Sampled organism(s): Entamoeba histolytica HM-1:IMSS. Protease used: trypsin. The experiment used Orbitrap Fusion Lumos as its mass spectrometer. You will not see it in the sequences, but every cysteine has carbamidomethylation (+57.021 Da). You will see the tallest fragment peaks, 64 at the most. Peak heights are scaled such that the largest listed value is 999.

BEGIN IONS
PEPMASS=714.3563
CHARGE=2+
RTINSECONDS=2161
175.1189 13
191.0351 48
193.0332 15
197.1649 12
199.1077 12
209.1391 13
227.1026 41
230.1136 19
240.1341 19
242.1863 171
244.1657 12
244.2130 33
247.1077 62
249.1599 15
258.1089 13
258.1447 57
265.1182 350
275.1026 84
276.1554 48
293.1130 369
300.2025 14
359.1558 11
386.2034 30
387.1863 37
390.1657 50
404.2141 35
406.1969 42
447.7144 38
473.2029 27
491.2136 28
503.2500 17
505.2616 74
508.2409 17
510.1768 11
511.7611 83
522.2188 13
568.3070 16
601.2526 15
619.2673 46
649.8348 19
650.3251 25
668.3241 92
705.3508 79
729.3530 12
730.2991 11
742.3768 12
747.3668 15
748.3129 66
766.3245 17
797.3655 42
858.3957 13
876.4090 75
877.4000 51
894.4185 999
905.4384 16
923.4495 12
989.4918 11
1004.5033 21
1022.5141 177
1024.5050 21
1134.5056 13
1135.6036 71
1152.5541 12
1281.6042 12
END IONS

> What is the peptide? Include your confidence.
EYLKPEYTQEK, confident, 99%

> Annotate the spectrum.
{"199.1077": "int PE-CO", "227.1026": "int PE", "230.1136": "int TQ", "242.1863": "int LK", "258.1089": "int QE", "258.1447": "y2-H2O", "265.1182": "a2", "275.1026": "b2-H2O", "276.1554": "y2", "293.1130": "b2", "359.1558": "int TQE", "386.2034": "y3-H2O", "387.1863": "y3-NH3", "390.1657": "int PEY", "404.2141": "y3", "406.1969": "b3", "447.7144": "y7²⁺", "491.2136": "int PEYT", "503.2500": "y8-NH3²⁺", "505.2616": "y4", "511.7611": "y8²⁺", "522.2188": "int EYTQ", "568.3070": "y9²⁺", "649.8348": "y10²⁺", "668.3241": "y5", "705.3508": "prec-H2O²⁺", "742.3768": "b6-H2O", "748.3129": "int PEYTQE", "797.3655": "y6", "876.4090": "y7-H2O", "877.4000": "y7-NH3", "894.4185": "y7", "905.4384": "b7-H2O", "923.4495": "b7", "1004.5033": "y8-H2O", "1022.5141": "y8", "1024.5050": "b8", "1135.6036": "y9", "1152.5541": "b9", "1281.6042": "b10"}

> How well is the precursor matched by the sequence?
That is an error of 0.0 ppm, since the calculated m/z is 714.3563.

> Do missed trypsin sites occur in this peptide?
No missed sites.

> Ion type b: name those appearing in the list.
b2, b3, b7, b8, b9 and b10.

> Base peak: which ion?
The ion at m/z 894.4185 is y7, corresponding to the last 7 residues (PEYTQEK), charge 1+.